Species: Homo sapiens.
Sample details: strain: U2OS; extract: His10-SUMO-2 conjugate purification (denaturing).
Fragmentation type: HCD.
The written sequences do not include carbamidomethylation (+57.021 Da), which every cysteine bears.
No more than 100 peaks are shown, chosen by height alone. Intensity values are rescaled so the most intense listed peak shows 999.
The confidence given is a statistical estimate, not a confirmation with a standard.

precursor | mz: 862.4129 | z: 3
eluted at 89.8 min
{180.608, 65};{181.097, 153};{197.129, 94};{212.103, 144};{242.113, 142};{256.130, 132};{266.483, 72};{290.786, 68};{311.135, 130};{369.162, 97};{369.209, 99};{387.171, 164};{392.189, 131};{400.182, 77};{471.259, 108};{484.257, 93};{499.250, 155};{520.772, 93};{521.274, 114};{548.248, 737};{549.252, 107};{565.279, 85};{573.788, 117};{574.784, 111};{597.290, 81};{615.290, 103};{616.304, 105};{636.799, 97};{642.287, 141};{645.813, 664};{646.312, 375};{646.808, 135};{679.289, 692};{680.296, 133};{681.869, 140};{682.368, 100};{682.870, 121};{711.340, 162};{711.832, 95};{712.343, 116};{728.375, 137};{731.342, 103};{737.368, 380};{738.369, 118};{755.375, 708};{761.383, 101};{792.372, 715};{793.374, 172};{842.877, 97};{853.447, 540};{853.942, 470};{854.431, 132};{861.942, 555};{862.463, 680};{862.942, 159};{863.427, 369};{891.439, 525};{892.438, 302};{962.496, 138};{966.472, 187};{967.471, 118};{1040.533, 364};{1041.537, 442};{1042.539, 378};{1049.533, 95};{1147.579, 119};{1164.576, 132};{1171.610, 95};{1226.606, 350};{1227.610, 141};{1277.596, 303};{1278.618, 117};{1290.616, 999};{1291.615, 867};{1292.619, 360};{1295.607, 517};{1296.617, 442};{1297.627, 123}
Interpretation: PASMPGTLPNPTMPGSSAVLMPM(ox)ER, probability 98%
PTMs: oxidation on M23 | Monoisotopic mass: 2584.2158 Da | Error: +0.4 ppm | Matched intensity: 61% | Protein: Cyclic AMP-responsive element-binding protein 5 (CREB5, Q02930) | Position in protein: 176-200
Labelled peaks:
212.103  int. PN
242.113  int. PGS
256.130  b3
369.162  b4-H2O
387.171  b4
400.182  int. PGSSA
499.250  int. PGSSAV
548.248  y4
549.252  y4+i
597.290  y11²⁺
615.290  y5-CH4SO
636.799  y12-H2O²⁺
642.287  b7
645.813  y12²⁺
646.312  y12²⁺+i
646.808  y12²⁺+2i
679.289  y5
680.296  y5+i
711.340  y13²⁺
728.375  y6-CH4SO
737.368  b8-H2O
738.369  b8-H2O+i
755.375  b8
792.372  y6
793.374  y6+i
891.439  y7
892.438  y7+i
962.496  y8
966.472  b10
967.471  b10+i
1164.576  b12
1277.596  b13-H2O
1290.616  y12
1291.615  y12+i
1292.619  y12+2i
1295.607  b13
1296.617  b13+i
1297.627  b13+2i